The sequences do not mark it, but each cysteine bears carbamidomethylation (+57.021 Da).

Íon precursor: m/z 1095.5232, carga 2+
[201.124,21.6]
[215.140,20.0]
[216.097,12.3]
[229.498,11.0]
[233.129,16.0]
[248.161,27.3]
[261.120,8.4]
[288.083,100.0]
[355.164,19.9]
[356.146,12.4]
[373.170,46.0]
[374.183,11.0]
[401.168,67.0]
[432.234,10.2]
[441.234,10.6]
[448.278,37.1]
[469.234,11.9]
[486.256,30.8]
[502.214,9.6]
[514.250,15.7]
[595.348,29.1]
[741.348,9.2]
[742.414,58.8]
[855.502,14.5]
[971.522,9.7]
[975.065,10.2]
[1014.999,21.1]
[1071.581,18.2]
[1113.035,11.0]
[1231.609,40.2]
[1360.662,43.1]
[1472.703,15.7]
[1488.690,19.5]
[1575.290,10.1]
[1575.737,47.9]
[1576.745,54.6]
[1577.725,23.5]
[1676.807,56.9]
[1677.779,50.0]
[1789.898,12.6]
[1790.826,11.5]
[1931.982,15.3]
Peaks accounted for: 248.161 [y2], 448.278 [y4], 595.348 [y5], 742.414 [y6], 855.502 [y7], 1071.581 [y9], 1231.609 [y10], 1360.662 [y11], 1488.690 [y12], 1575.737 [y13], 1676.807 [y14], 1789.898 [y15], 288.083 [b3], 401.168 [b4], 514.250 [b5], 373.170 [a4], 486.256 [a5], 201.124 [int(SI)], 215.140 [int(LT)], 216.097 [int(SQ)], 1576.745 [y13 iso1]
Candidate: GDDILTSQECTDIFFSITK
Confidence in the match: confident, 99%
Mass error: +5.5 ppm
Intensity explained: 72%
Cleavages seen: 13 of 18
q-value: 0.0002
Residues whose order the peaks leave open: G1-D3, T11-D12, S16-I17, T18-K19

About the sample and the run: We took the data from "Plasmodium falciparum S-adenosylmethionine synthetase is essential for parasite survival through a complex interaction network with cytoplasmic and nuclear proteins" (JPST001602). Peptides were generated by digestion with trypsin. The data were collected using HCD fragmentation.